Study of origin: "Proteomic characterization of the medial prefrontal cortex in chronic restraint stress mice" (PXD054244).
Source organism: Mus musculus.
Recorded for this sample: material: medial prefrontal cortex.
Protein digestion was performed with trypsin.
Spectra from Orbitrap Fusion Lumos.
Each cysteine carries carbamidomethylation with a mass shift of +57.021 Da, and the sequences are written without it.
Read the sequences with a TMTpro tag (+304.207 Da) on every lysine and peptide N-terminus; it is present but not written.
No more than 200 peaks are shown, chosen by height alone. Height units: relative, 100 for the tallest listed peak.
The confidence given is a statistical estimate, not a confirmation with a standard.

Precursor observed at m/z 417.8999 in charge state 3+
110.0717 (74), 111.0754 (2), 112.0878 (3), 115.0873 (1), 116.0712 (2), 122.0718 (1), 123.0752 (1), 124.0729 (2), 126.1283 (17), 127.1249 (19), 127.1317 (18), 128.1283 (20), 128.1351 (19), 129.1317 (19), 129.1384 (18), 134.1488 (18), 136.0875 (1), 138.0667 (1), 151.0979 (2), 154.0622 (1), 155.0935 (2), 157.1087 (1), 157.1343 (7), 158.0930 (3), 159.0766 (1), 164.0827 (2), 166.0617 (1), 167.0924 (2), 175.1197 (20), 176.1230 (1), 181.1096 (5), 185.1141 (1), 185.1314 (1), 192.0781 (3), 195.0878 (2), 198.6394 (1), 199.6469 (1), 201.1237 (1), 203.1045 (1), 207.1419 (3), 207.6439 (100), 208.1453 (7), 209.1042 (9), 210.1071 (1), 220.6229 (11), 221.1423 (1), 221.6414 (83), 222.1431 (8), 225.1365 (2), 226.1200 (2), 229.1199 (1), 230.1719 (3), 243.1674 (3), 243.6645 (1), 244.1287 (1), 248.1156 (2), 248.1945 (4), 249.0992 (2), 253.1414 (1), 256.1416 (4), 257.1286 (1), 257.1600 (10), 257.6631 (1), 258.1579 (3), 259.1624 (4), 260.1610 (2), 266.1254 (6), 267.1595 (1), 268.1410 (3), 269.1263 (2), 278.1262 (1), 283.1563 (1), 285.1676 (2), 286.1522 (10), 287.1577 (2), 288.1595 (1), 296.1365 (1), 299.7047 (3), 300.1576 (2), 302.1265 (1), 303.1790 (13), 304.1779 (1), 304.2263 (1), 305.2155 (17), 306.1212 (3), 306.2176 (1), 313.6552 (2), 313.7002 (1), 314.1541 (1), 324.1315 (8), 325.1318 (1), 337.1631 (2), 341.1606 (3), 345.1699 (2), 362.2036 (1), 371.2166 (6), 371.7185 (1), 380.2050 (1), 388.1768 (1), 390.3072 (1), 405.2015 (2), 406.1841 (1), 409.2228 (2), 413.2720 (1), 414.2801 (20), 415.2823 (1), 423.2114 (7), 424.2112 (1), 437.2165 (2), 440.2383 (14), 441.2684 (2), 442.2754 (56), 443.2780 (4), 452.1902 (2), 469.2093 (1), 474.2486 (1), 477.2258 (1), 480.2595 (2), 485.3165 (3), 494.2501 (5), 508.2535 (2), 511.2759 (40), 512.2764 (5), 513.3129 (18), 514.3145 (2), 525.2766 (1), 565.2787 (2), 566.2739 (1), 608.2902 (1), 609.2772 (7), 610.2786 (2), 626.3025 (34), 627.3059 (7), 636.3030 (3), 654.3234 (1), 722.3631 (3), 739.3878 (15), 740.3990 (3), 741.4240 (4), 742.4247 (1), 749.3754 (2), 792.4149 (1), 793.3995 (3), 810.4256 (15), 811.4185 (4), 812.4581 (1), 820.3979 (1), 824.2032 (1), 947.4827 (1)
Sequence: HALDAHQR
Estimated confidence: 0.90
Runners-up: -
Formula: C47[13C]7H87N17[15N]2O15
Calculated mass: 1250.6805 Da
Precursor error: -2.1 ppm
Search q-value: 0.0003
Protein: V-type proton ATPase subunit F (Atp6v1f, Q9D1K2)
Species: Mus musculus
Neutral mass: 1250.678 Da
Ions assigned: 110.0717 immonium H | 111.0754 immonium H isotope | 112.0878 immonium R-17 | 126.1283 tag reporter | 127.1249 tag reporter | 127.1317 tag reporter | 128.1283 tag reporter | 128.1351 tag reporter | 129.1317 tag reporter | 129.1384 tag reporter | 134.1488 tag reporter | 157.1087 y1-18 | 158.0930 y1-17 | 175.1197 y1 | 176.1230 y1 isotope | 181.1096 AH-28 internal | 201.1237 LD-28 internal | 209.1042 AH internal | 210.1071 AH internal isotope | 220.6229 y3^2+ | 221.6414 b1^2+ | 222.1431 b1^2+ isotope | 229.1199 LD internal | 256.1416 y4^2+ | 257.1600 b2^2+ | 257.6631 b2^2+ isotope | 266.1254 HQ internal | 285.1676 y2-18 | 286.1522 y2-17 | 287.1577 y2-17 isotope | 300.1576 ALD internal | 303.1790 y2 | 305.2155 cleaved tag | 306.2176 cleaved tag isotope | 313.6552 y5^2+ | 313.7002 b3^2+ | 314.1541 y5^2+ isotope | 324.1315 DAH internal | 325.1318 DAH internal isotope | 337.1631 AHQ internal | 371.2166 b4^2+ | 371.7185 b4^2+ isotope | 414.2801 a1 | 415.2823 a1 isotope | 423.2114 y3-17 | 424.2112 y3-17 isotope | 437.2165 LDAH internal | 440.2383 y3 | 442.2754 b1 | 443.2780 b1 isotope | 452.1902 DAHQ internal | 485.3165 a2 | 494.2501 y4-17 | 511.2759 y4 | 512.2764 y4 isotope | 513.3129 b2 | 514.3145 b2 isotope | 608.2902 y5-18 | 609.2772 y5-17 | 610.2786 y5-17 isotope | 626.3025 y5 | 627.3059 y5 isotope | 722.3631 y6-17 | 739.3878 y6 | 741.4240 b4 | 742.4247 b4 isotope | 792.4149 y7-18 | 793.3995 y7-17 | 810.4256 y7 | 812.4581 b5